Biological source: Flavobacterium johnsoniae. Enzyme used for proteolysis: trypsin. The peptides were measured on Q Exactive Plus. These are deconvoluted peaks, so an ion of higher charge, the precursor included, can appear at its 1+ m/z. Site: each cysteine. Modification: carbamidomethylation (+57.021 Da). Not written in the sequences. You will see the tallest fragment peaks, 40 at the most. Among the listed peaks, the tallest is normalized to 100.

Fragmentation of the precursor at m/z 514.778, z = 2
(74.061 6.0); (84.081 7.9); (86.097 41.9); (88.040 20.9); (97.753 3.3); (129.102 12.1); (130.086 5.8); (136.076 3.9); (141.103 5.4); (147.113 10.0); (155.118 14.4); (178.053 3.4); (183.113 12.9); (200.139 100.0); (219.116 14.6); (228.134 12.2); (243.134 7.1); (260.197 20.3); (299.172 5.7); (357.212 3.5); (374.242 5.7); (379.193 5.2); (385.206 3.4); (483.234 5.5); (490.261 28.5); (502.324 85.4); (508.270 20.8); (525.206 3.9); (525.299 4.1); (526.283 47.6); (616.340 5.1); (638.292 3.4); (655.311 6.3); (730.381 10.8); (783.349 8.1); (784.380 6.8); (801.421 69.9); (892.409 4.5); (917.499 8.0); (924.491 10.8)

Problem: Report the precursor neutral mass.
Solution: 1027.541 Da; that is (m/z − 1.00728) times 2.

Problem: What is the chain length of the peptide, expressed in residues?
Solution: A total of 9 residues.

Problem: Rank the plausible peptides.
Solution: NIANNQNIK
Conf.: near certain

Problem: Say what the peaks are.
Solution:
m/z 84.081: imm. K-NH3
m/z 86.097: imm. L/I
m/z 129.102: y1-H2O
m/z 130.086: y1-NH3
m/z 147.113: y1
m/z 200.139: a2
m/z 228.134: b2
m/z 260.197: y2
m/z 299.172: b3
m/z 357.212: y3-NH3
m/z 374.242: y3
m/z 616.340: y5
m/z 638.292: b6-NH3
m/z 655.311: b6
m/z 730.381: y6
m/z 801.421: y7

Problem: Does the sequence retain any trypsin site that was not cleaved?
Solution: No missed sites.